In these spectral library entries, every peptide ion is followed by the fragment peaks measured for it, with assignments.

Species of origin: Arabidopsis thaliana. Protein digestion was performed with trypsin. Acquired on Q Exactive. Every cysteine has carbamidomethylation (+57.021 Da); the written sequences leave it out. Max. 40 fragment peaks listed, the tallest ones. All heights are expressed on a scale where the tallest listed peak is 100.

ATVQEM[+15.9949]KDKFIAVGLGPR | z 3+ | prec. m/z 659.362
499.298 51 y5
529.264 5 b5
551.293 8
556.805 4
583.798 13
588.793 5 b10-18^2
590.327 4
598.378 49 y6
602.003 5 y16^3
648.303 7
654.334 10 b11^2
669.406 100 y7
692.414 5 y13-64^2
724.408 9 y13^2
728.434 4
756.940 8
782.491 52 y8
788.934 17 y14^2
812.451 17
820.967 18
844.453 39 b16-17^2
852.962 27 b16^2
870.495 19 y16-64^2
902.499 34 y16^2
929.560 36 y9
1047.503 6 b9
1057.664 8 y10
1118.568 9
1172.679 18 y11
ID confidence: secure